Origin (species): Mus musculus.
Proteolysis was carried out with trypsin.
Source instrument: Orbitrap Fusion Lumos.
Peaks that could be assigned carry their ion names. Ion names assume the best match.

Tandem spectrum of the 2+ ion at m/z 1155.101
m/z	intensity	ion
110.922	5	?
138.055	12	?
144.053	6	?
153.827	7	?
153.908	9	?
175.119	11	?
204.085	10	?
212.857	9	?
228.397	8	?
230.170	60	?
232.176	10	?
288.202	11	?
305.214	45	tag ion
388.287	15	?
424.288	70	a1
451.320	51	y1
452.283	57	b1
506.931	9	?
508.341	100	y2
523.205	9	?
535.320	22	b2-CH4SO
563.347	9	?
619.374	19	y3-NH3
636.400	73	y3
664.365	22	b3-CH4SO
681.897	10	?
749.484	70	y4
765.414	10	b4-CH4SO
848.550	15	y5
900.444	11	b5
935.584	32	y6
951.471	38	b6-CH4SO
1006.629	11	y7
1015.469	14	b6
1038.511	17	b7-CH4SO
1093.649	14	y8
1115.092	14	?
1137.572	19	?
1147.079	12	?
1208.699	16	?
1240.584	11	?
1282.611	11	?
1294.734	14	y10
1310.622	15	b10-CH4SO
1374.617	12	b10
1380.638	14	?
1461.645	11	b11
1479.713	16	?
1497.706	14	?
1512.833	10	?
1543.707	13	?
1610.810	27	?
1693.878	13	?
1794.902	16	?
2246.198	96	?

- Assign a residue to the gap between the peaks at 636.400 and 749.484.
  The residue mass of leucine or isoleucine (L/I) is 113.084, which matches the gap of 113.084.

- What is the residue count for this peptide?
  It has 16 residues.

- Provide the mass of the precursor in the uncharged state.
  Take the m/z, subtract 1.00728, multiply what remains by 2, and you get 2308.187 Da.

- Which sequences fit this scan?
  [TMTpro]-FM[Oxidation]ETADSNSASVLQGK[TMTpro], 0.99